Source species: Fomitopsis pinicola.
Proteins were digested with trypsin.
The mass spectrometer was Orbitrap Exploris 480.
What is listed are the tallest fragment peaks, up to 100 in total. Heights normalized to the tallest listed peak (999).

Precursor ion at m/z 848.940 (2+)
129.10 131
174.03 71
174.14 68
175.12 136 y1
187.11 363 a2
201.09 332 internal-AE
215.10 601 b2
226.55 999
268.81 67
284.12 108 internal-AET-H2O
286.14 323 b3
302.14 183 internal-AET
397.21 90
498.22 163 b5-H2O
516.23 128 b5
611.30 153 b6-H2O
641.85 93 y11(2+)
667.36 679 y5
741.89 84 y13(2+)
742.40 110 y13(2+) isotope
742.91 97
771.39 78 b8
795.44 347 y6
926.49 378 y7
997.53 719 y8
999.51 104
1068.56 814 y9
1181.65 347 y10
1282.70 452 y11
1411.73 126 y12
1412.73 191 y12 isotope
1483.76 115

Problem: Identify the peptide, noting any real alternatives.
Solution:
1. DVAETLAAMKPTFFR (confidence 99%)

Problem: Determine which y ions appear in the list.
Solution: y1, y5, y6, y7, y8, y9, y10, y11, y12 and y13.

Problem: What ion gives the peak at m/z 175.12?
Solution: The identity of the m/z 175.12 peak is y1: the last residue (R), charge 1+.

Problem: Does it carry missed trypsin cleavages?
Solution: Missed sites: 0.

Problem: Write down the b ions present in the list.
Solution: b2, b3, b5 and b8.